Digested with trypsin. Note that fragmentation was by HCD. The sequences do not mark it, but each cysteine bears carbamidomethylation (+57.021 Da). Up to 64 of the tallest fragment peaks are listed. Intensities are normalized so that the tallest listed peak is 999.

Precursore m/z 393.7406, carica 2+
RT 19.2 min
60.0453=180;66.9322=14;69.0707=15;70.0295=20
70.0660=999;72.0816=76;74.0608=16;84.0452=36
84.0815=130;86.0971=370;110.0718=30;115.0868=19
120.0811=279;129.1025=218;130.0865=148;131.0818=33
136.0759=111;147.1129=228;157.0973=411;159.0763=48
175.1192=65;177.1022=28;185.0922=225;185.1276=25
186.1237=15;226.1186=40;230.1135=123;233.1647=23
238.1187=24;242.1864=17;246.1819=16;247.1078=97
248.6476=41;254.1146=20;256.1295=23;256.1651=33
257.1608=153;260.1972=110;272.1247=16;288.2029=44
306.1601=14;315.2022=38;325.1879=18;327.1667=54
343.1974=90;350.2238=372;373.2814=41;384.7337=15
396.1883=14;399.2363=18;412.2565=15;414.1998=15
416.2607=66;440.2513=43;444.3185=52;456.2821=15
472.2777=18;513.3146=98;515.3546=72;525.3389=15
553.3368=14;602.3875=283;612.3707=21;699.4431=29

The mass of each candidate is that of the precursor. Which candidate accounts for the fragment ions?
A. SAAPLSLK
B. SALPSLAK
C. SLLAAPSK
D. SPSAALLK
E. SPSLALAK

It is D, SPSAALLK.

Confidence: confident
Peak identities:
60.05: a1
70.07: imm(P)
84.08: imm(K-NH3)
86.10: imm(L/I)
129.10: y1-H2O
130.09: y1-NH3
131.08: int(SA-CO)
147.11: y1
157.10: a2
159.08: int(SA)
185.09: b2
185.13: int(AL)
230.11: int(SAA)
238.12: int(PSA-H2O)
242.19: y2-H2O
254.11: b3-H2O
256.13: int(PSA)
256.17: int(AAL)
260.20: y2
272.12: b3
327.17: int(PSAA)
343.20: int(SAAL)
350.22: y7^2
373.28: y3
384.73: parent-H2O^2
396.19: b5-H2O
414.20: b5
440.25: int(PSAAL)
444.32: y4
515.35: y5
553.34: int(PSAALL)
602.39: y6
699.44: y7